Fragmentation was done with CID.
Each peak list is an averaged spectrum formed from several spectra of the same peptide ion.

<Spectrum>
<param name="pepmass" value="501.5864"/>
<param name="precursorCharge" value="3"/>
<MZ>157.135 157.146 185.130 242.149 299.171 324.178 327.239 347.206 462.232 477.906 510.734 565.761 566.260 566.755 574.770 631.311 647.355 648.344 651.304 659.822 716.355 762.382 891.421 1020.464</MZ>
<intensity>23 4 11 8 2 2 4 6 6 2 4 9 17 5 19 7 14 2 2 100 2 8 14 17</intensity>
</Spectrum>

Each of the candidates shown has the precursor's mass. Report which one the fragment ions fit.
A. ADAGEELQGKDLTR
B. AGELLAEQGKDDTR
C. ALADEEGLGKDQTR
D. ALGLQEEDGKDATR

D, ALGLQEEDGKDATR. In terms of matched b and y ions, the counts are 1 for A, 1 for B, 5 for C and 14 for D.

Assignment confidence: 99%
Fragment assignments: 157.135 [a(2)]; 185.130 [b(2)]; 242.149 [b(3)]; 299.171 [int GLQ]; 324.178 [y(6)^2]; 347.206 [y(3)]; 462.232 [y(4)]; 477.906 [y(13)^3]; 510.734 [y(9)^2]; 565.761 [y(10)-H2O^2]; 566.260 [y(10)-NH3^2]; 566.755 [y(10)-NH3^2+i]; 574.770 [y(10)^2]; 631.311 [y(11)^2]; 647.355 [y(6)]; 651.304 [y(12)-NH3^2]; 659.822 [y(12)^2]; 716.355 [y(13)^2]; 762.382 [y(7)]; 891.421 [y(8)]; 1020.464 [y(9)]